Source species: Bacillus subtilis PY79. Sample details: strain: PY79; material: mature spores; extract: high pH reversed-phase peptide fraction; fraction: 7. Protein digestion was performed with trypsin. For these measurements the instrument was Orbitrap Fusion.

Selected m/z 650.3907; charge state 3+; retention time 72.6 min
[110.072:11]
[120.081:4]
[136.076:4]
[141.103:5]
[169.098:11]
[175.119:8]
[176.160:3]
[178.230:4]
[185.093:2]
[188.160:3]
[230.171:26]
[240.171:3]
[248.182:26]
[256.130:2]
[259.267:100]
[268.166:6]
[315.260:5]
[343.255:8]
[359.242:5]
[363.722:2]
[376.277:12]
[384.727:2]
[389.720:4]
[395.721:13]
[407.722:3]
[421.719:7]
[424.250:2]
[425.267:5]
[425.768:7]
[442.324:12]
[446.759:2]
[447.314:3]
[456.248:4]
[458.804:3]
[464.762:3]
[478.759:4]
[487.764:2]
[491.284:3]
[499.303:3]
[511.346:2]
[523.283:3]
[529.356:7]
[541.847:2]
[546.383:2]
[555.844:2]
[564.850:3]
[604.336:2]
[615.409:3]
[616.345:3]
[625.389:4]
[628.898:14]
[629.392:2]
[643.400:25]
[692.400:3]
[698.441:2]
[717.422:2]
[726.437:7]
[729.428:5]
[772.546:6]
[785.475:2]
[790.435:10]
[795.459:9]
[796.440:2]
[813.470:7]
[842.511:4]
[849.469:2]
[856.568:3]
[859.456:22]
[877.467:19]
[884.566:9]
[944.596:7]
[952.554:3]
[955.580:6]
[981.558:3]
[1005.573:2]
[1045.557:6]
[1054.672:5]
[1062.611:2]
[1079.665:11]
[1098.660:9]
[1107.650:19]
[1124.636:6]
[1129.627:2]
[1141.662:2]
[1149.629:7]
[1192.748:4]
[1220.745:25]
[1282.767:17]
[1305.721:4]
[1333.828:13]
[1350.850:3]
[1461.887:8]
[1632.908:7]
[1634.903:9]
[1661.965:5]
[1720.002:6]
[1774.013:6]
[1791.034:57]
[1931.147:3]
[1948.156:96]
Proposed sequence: (+229.16)-GK(+229.16)GVGSYLLQEALR - fairly high, 90%
Error: -0.4 ppm
Share of listed intensity explained: 18%
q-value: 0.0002
Protein match: Putative phosphinothricin acetyltransferase YwnH (ywnH, P71043)
Position in protein: 93-106
Organism: Bacillus subtilis
Precursor neutral mass: 1948.150 Da
Residues the ladder does not order: G1-K2, G3-V4, G5-S6
Peak labels: y1 175.119, y3 359.242, y5 616.345, y6 729.428, y7 842.511, y8 1005.573, y10 1149.629, y12 1305.721, b6 944.596, b7 1107.650, b8 1220.745, b9 1333.828, b10 1461.887, b12 1661.965, a7 1079.665, a8 1192.748, Y immonium 136.076, intact tag 230.171